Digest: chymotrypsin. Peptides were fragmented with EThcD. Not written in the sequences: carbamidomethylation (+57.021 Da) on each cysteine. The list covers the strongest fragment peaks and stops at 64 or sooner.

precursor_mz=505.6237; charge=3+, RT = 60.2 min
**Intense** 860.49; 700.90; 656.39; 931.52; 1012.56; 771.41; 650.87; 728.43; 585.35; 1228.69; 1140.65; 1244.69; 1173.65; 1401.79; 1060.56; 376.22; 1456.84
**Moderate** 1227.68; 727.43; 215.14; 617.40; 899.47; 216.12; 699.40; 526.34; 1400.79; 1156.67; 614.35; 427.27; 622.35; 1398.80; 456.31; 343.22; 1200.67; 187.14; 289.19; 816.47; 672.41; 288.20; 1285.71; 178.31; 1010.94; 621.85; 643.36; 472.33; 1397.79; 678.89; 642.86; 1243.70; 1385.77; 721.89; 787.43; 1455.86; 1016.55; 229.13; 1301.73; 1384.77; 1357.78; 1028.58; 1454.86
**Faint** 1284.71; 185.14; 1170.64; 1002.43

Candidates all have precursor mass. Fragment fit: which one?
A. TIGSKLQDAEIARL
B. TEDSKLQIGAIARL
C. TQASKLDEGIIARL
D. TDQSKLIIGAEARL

A
Match counts for b, y, c and z ions: 35 for A, 11 for B, 11 for C and 8 for D.

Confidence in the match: confident, 99%
Fragment annotation: a2 187.14, b2 215.14, y2 288.20, c3 289.19, z3 343.22, c4 376.22, z4 456.31, y4 472.33, z5 585.35, z11 2+ 614.35, c6 617.40, y11 2+ 622.35, z12 2+ 642.86, z12 2+ M+1 643.36, y12 2+ 650.87, z6 656.39, y6 672.41, z13 2+ 699.40, c13 2+ 700.90, b7 728.43, z7 771.41, y7 787.43, c8 860.49, z8 899.47, c9 931.52, z9 1012.56, y9 1028.58, c10 1060.56, z10 1140.65, y10 1156.67, c11 1173.65, z11 1227.68, z11+H 1228.69, y11 1243.70, c12 1244.69, z12 1284.71, z12+H 1285.71, z13 1397.79, z13+H 1398.80, c13 1400.79